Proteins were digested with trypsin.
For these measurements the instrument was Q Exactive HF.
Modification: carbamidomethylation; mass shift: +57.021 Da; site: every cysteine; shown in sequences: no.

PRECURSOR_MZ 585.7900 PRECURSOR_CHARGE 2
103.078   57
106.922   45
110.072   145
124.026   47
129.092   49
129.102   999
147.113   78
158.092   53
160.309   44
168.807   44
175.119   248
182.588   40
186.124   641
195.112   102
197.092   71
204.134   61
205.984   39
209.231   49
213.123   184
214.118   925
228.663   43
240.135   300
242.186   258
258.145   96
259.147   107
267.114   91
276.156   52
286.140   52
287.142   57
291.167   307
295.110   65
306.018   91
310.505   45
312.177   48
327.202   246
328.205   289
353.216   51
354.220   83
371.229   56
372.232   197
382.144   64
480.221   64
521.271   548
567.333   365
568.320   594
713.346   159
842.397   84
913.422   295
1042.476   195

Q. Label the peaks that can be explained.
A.
175.12 → y1
312.18 → y2
713.35 → y5
842.40 → y6
913.42 → y7
1042.48 → y8
258.15 → b2
158.09 → y1-NH3
240.14 → b2-H2O
110.07 → Imm-H

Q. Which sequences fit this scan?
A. KEAEQLCHR (prob. 0.99)